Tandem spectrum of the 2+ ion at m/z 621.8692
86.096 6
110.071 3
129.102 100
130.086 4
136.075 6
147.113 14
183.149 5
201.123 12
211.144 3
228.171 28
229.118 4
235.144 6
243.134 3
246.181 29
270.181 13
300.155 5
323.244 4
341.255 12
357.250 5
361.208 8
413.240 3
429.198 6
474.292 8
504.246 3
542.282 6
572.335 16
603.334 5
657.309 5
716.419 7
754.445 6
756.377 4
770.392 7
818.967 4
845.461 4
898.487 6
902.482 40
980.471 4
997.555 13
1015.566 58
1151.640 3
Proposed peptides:
  VKIGELEIDVK - 99%
Mods: none
Bond coverage: 10 of 10
Interpreted peaks:
86.096 6 Imm-L/I
110.071 3 unknown
129.102 100 y1-H2O
130.086 4 y1-NH3
136.075 6 unknown
147.113 14 y1
183.149 5 unknown
201.123 12 internal ID-CO
211.144 3 b2-NH3
228.171 28 b2
229.118 4 internal ID
235.144 6 unknown
243.134 3 internal EL
246.181 29 y2
270.181 13 unknown
300.155 5 internal IGE
323.244 4 b3-H2O
341.255 12 b3
357.250 5 unknown
361.208 8 y3
413.240 3 internal IGEL
429.198 6 internal GELE
474.292 8 y4
504.246 3 unknown
542.282 6 unknown
572.335 16 y10++
603.334 5 y5
657.309 5 unknown
716.419 7 y6
754.445 6 unknown
756.377 4 unknown
770.392 7 unknown
818.967 4 unknown
845.461 4 y7
898.487 6 unknown
902.482 40 y8
980.471 4 unknown
997.555 13 b9
1015.566 58 y9
1151.640 3 unknown

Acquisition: Species: Prevotella intermedia ATCC 25611 = DSM 20706. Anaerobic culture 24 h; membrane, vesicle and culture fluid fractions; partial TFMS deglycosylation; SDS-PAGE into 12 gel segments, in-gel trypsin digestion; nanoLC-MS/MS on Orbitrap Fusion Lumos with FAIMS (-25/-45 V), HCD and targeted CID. enzyme=trypsin. Data acquired on Orbitrap Fusion Lumos.